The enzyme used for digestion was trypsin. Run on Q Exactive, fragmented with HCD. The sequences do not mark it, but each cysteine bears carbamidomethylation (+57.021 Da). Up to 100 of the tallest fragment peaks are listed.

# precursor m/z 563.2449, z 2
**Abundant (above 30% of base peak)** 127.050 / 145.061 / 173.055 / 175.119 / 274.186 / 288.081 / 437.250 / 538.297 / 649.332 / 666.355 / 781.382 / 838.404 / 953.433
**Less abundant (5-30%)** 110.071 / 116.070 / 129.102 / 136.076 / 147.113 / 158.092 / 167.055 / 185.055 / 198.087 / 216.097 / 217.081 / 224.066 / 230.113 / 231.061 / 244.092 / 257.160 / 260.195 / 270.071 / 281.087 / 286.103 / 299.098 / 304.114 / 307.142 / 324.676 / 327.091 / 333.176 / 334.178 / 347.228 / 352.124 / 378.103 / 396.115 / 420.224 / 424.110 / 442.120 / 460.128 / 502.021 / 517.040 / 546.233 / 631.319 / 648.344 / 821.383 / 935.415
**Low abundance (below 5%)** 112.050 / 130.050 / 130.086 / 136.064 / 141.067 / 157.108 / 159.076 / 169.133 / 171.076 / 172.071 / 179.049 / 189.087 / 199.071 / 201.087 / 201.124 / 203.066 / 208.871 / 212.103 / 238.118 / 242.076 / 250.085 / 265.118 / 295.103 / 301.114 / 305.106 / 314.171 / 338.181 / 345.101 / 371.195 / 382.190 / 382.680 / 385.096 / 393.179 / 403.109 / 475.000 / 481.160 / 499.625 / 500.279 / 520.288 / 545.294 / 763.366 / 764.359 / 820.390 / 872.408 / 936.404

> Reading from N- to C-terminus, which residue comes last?
It is arginine (R).

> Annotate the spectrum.
m/z 175.119: y1 +R
m/z 274.186: y2 +V
m/z 437.250: y3 +Y
m/z 538.297: y4 +T
m/z 666.355: y5 +Q
m/z 781.382: y6 +D
m/z 838.404: y7 +G
m/z 953.433: y8 +D
m/z 173.055: b2 +GN(deam)
m/z 288.081: b3 +D
m/z 345.101: b4 +G
m/z 460.128: b5 +D
m/z 157.108: y1-H2O
m/z 158.092: y1-NH3
m/z 257.160: y2-NH3
m/z 420.224: y3-NH3
m/z 520.288: y4-H2O
m/z 648.344: y5-H2O
m/z 649.332: y5-NH3
m/z 324.676: y5-H2O^2
m/z 763.366: y6-H2O
m/z 764.359: y6-NH3
m/z 382.190: y6-H2O^2
m/z 382.680: y6-NH3^2
m/z 820.390: y7-H2O
m/z 821.383: y7-NH3
m/z 935.415: y8-H2O
m/z 936.404: y8-NH3
m/z 270.071: b3-H2O
m/z 327.091: b4-H2O
m/z 442.120: b5-H2O
m/z 145.061: a2
m/z 203.066: internal N(deam)D-CO
m/z 212.103: internal QT-H2O
m/z 216.097: internal DQ-CO
m/z 230.113: internal QT
m/z 231.061: internal N(deam)D
m/z 244.092: internal DQ
m/z 265.118: internal TY
m/z 301.114: internal GDQ
m/z 393.179: internal QTY
m/z 403.109: internal N(deam)DGD
m/z 136.076: Y immonium

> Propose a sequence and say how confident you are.
1) GN(deam)DGDQTYVR (probable, 95%)

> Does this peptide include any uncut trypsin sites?
None present.

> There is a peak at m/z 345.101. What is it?
The peak at m/z 345.101 belongs to b4, i.e. the first 4 residues (GNDG), charge 1+.

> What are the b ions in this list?
b2, b3, b4 and b5.

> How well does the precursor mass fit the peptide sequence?
m/z (calc) = 563.2440; error = +1.6 ppm.